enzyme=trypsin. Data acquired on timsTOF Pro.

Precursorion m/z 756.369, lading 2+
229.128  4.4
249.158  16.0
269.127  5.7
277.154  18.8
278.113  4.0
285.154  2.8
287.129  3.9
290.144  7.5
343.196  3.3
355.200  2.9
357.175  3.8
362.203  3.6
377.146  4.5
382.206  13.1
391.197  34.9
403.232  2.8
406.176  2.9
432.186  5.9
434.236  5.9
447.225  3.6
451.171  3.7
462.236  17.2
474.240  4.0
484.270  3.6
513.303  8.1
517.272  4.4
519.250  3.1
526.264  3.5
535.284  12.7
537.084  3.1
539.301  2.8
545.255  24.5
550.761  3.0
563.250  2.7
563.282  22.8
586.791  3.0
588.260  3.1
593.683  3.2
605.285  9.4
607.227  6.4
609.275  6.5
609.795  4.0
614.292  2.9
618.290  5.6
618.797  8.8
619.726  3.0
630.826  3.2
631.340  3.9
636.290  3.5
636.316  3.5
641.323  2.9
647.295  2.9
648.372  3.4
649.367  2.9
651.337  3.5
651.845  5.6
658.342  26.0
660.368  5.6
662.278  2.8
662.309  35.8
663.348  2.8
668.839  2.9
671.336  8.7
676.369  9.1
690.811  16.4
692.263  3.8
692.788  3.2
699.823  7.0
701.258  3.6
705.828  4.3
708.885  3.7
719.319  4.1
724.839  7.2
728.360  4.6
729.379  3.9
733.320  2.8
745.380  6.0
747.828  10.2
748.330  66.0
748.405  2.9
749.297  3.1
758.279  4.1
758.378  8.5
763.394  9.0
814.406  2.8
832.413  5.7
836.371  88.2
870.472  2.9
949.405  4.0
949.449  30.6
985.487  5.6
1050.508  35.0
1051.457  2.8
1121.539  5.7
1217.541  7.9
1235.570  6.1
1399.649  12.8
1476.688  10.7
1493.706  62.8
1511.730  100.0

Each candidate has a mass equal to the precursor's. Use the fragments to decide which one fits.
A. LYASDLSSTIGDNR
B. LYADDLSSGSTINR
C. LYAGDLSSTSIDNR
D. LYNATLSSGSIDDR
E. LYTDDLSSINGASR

Pick D, LYNATLSSGSIDDR. For the b and y ions, the match counts are 5 for A, 4 for B, 5 for C, 16 for D and 4 for E.

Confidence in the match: 99%
Peak annotations: 249.158 = a2 | 277.154 = b2 | 290.144 = y2 | 391.197 = b3 | 434.236 = a4 | 462.236 = b4 | 535.284 = a5 | 563.282 = b5 | 588.260 = y5-NH3 | 605.285 = y5 | 618.290 = y12++ | 648.372 = a6 | 662.309 = y6 | 676.369 = b6 | 690.811 = y13-H2O++ | 699.823 = y13++ | 745.380 = b7-H2O | 763.394 = b7 | 832.413 = b8-H2O | 836.371 = y8 | 949.449 = y9 | 1050.508 = y10 | 1121.539 = y11 | 1235.570 = y12 | 1511.730 = parent